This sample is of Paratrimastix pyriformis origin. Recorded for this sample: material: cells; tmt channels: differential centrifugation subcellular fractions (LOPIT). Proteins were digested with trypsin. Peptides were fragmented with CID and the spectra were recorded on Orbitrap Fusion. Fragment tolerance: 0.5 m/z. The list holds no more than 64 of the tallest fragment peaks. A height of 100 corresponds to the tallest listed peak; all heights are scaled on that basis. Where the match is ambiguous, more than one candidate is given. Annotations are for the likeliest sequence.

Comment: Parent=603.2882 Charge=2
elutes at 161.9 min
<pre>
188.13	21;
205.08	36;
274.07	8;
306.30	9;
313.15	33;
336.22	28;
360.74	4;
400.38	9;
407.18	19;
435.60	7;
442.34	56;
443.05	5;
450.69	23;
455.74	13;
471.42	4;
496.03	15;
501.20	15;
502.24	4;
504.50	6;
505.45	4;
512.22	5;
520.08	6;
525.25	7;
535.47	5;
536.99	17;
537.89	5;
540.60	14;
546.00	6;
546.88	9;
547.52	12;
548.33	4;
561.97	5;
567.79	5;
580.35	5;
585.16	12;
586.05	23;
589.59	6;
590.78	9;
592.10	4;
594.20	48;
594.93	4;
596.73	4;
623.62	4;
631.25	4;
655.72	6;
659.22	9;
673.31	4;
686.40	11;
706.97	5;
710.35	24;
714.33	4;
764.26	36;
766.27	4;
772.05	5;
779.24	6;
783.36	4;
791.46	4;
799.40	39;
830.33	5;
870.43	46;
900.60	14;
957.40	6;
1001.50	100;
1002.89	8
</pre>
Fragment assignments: y_1 (205.08), y_2 (336.22), y_3 (496.03), y_4 (659.22), b_2 (400.38), b_3 (547.52), b_4 (710.35), b_5 (870.43), b_6 (1001.50), parent-H2O²⁺ (594.20), b_3+i (548.33)
Leading candidate: [TMT6plex]-GLFYC[Carbamidomethyl]MW - very high, 98%
Mods: a TMT 6/10/11-plex tag on the N-terminus and carbamidomethylation on C5
Theoretical neutral mass: 1204.5612 Da
Precursor mass error: +0.5 ppm
Protein: Nucleolar protein NOP52/RRP1 (PAPYR_3521, A0ABQ8UQA2)
Residues: 58-64
Taxon: Paratrimastix pyriformis
Measured neutral mass: 1204.562 Da
Specificity: one end was not made by the enzyme